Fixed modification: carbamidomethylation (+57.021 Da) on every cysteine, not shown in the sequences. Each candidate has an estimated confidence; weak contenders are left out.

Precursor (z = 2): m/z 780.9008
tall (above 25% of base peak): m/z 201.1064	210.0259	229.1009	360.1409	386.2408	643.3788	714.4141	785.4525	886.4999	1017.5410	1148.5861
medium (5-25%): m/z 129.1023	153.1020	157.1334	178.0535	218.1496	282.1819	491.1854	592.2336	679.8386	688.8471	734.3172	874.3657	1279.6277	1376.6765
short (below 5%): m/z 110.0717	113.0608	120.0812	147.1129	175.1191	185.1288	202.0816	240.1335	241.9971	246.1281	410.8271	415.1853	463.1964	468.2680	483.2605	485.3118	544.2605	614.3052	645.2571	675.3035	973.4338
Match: ALPMMMTAAGTVPAAK
Match probability: 99%
Explained intensity: 83%
Backbone bonds with an ion: 12 of 15
Measured neutral mass: 1559.787 Da
Annotation: 147.1129 y1 | 218.1496 y2 | 386.2408 y4 | 485.3118 y5 | 643.3788 y7 | 714.4141 y8 | 785.4525 y9 | 886.4999 y10 | 1017.5410 y11 | 1148.5861 y12 | 1279.6277 y13 | 1376.6765 y14 | 688.8471 y14++ | 185.1288 b2 | 282.1819 b3 | 544.2605 b5 | 675.3035 b6 | 129.1023 y1-H2O | 679.8386 y14-H2O++ | 157.1334 a2 | 201.1064 int PM-CO | 229.1009 int PM | 240.1335 int PAA | 360.1409 int PMM | 491.1854 int PMMM | 592.2336 int PMMMT

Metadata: The enzyme used for digestion was trypsin. The instrument used was Q Exactive.